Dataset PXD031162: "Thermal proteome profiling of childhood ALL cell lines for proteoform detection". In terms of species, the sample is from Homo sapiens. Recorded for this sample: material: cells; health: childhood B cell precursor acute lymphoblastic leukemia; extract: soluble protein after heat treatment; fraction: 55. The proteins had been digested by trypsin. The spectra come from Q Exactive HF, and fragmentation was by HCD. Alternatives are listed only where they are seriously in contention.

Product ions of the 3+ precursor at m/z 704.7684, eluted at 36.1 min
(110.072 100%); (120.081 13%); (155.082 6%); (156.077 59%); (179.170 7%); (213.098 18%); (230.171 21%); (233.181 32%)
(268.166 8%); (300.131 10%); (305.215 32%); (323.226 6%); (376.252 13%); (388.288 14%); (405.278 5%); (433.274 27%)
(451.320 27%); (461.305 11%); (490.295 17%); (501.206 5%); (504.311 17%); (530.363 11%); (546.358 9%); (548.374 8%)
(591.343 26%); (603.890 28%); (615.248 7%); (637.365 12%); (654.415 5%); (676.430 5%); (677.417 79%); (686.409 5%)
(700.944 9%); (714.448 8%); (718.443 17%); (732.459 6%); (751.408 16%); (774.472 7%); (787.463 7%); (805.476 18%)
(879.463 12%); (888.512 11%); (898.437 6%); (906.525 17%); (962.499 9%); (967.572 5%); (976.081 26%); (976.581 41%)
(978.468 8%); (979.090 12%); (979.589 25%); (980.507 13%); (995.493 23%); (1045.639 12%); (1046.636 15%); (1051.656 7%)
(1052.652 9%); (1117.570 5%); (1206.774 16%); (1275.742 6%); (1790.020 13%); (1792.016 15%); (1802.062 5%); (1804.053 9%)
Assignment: (+304.21)-QASITTPK(+304.21)PEK(+304.21)
ID confidence: 99%
Molecular formula: C76[13C]21H165N17[15N]6O27 | Theoretical neutral mass: 2111.2772 Da | Intensity explained: 33% | Backbone bonds with an ion: 7 of 10 | Protein's organism: Homo sapiens
Peak annotations:
cleaved tag 305.215
a1 405.278
b1 433.274
y1 451.320
b2 504.311
y4-H2O 2+ 546.358
b3 591.343
y5 2+ 603.890
y6 2+ 654.415
y3 677.417
b8 2+ 718.443
int TTPK(+304.21) 732.459
b5-H2O 787.463
b5 805.476
b6-H2O 888.512
b6 906.525
y5 1206.774